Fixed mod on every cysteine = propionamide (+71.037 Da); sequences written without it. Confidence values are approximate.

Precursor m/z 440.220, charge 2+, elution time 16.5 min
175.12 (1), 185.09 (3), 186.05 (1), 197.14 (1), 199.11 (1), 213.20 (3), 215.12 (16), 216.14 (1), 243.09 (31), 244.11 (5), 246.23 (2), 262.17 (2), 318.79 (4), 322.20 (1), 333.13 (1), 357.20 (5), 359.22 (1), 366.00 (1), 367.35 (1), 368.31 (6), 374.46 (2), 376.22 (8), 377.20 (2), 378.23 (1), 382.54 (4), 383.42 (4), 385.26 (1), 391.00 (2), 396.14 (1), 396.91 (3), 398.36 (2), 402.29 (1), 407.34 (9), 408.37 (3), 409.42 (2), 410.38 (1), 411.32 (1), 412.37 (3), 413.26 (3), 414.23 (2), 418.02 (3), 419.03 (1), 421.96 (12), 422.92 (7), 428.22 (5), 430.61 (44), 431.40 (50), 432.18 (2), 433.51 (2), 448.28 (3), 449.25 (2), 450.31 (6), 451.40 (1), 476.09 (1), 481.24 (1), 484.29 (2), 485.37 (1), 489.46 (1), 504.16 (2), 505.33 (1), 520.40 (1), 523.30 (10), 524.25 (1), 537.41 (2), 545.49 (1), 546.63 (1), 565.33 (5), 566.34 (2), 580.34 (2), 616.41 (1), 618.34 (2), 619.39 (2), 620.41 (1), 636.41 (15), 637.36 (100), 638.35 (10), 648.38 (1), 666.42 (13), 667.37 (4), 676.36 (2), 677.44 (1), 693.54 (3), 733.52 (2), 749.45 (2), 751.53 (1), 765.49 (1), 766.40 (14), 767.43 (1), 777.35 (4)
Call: IENFNSR [secure, 99%]
Modifications: none | Formula: C37H58N12O13 | Calculated monoisotopic mass: 878.4246 Da | Explained intensity: 50% | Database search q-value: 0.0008 | Residues whose order the peaks leave open: S6-R7
Fragment annotation:
- a2, 215.12
- b2, 243.09
- y2, 262.17
- b3, 357.20
- y3, 376.22
- y3 13C, 377.20
- precursor-H2O^2+, 431.40
- y4, 523.30
- y4 13C, 524.25
- b5, 618.34
- y5, 637.36
- y5 13C, 638.35
- y6, 766.40
- y6 13C, 767.43

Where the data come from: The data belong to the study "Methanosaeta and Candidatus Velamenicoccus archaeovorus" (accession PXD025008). The sample: run type: fraction series; organism: Methanosaeta and Candidatus Velamenicoccus archaeovorus (enrichment culture); material: cells; medium: methanogenic medium with limonene as carbon source; extract: 10 000 S pellet (10kS cells); fraction: gel slice 02. Proteins were subjected to digestion with trypsin. Acquired on LTQ Orbitrap Velos with CID. Fragment masses are of low resolution, good to about 0.5 m/z.